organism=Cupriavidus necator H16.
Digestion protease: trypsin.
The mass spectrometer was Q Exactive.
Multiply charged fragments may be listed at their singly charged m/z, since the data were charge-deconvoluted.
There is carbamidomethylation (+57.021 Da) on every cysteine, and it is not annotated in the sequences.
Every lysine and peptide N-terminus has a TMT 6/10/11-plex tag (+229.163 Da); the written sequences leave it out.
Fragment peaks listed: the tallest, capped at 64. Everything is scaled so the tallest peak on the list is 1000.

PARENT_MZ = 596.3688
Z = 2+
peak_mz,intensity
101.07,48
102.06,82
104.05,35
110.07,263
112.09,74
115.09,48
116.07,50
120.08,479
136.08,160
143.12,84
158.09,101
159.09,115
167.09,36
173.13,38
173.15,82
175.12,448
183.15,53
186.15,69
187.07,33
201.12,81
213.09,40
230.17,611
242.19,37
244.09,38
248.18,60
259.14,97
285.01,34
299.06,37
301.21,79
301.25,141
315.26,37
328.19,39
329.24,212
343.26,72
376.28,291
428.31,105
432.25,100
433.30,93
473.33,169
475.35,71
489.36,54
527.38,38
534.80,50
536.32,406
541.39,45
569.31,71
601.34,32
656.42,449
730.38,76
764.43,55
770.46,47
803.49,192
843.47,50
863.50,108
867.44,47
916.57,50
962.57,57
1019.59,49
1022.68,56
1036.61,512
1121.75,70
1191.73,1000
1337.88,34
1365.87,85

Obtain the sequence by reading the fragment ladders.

Neutral mass 1190.723 Da (precursor m/z 596.3688, 2+).

From a start of water plus a proton (19.018), the y ions read from the C-terminal end:
y1 175.12: +156.10 = R
y? 536.32: +361.20 = an unread stretch
y? 764.43: +228.11 = perhaps D + L/I, or E + V, or M + P (order unknown)
y? 863.50: +99.07 = V
Last y ion to MH+: 328.23 = V with the terminal +229.16

b series, N-terminal residue first, counted from a proton (1.007):
b1 329.24: +328.23 = V with the terminal +229.16
b2 428.31: +99.07 = V
b3 541.39: +113.08 = L/I
b4 656.42: +115.03 = D
b5 803.49: +147.07 = F
b6 916.57: +113.08 = L/I
From the last b ion to the whole peptide (MH+ - H2O): 257.15 = perhaps R + T (order unknown)

From b 916.57, y 175.12 and the neutral mass: 101.05 = T

VVLDFLTR matches; calculated mass 1190.723 Da. These steps cannot tell L from I.

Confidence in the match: firm, 99%
Marked peaks:
m/z 112.09: imm R-NH3
m/z 120.08: imm F
m/z 158.09: y1-NH3
m/z 175.12: y1
m/z 230.17: whole tag
m/z 259.14: y2-NH3
m/z 301.25: a1
m/z 328.19: internal VLD
m/z 329.24: b1
m/z 428.31: b2
m/z 432.25: y7(2+)
m/z 536.32: y4
m/z 541.39: b3
m/z 656.42: b4
m/z 764.43: y6
m/z 803.49: b5
m/z 863.50: y7
m/z 916.57: b6
m/z 1191.73: prec